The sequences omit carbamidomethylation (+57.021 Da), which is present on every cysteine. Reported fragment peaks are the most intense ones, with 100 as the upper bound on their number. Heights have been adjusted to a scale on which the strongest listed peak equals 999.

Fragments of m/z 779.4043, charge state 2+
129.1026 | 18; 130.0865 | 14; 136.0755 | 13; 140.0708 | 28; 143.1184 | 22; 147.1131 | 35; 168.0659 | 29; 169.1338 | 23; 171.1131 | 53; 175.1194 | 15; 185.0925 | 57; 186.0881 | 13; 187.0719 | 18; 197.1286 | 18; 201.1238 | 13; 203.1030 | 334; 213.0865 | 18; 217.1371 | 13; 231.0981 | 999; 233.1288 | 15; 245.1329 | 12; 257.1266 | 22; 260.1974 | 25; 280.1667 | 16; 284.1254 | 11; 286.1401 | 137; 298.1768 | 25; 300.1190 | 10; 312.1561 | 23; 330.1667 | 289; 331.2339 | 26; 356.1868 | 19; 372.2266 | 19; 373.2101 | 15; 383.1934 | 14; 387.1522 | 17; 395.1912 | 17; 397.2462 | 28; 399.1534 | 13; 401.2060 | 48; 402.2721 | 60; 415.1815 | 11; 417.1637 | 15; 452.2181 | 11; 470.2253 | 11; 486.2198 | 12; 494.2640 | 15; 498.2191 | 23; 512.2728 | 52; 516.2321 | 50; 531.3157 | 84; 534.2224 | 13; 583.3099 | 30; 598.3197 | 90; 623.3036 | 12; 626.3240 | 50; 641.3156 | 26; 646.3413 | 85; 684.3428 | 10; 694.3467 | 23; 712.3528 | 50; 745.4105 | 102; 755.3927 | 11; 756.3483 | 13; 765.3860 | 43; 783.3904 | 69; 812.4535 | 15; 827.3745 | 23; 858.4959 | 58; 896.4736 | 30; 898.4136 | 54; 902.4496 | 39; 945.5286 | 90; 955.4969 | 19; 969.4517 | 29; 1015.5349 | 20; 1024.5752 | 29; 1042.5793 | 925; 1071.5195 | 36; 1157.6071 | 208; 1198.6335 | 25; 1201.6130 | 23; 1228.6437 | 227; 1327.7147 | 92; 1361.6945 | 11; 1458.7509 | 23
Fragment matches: y1 147.1131, y2 260.1974, y3 331.2339, y4 402.2721, y5 531.3157, y6 646.3413, y7 745.4105, y7++ 373.2101, y8 858.4959, y9 945.5286, y10 1042.5793, y11 1157.6071, y12 1228.6437, y13 1327.7147, b2 231.0981, b3 330.1667, b4 401.2060, b5 516.2321, y1-H2O 129.1026, y1-NH3 130.0865, y10-H2O 1024.5752, b2-H2O 213.0865, b3-H2O 312.1561, b4-H2O 383.1934, b5-H2O 498.2191, a2 203.1030, int VA-CO 143.1184, int VA 171.1131, int PS 185.0925, int AD 187.0719, int SL 201.1238, int PSL-H2O 280.1667, int ADP 284.1254, int VAD 286.1401, int PSL 298.1768, int DPS 300.1190, int DEAA 387.1522, int PSLV 397.2462, int EVAD 415.1815, int PSLVD 512.2728, int PSLVDE 641.3156
Possible identities:
#1 TEVADPSLVDEAALK | 99%
Modifications: none; Molecular formula: C67H112N16O26; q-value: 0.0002; Protein: PTS system glucose-specific EIICB component (ptsG2, A0ABY3Z5J3); Protein positions: 30-44; Residues the ladder does not order: T1-E2

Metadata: Organism of origin: Streptomyces rimosus subsp. rimosus. For digestion, trypsin was used. The measurements were made on Q Exactive HF. Processing: isotope clusters collapsed and converted to charge 1; other peaks left as measured.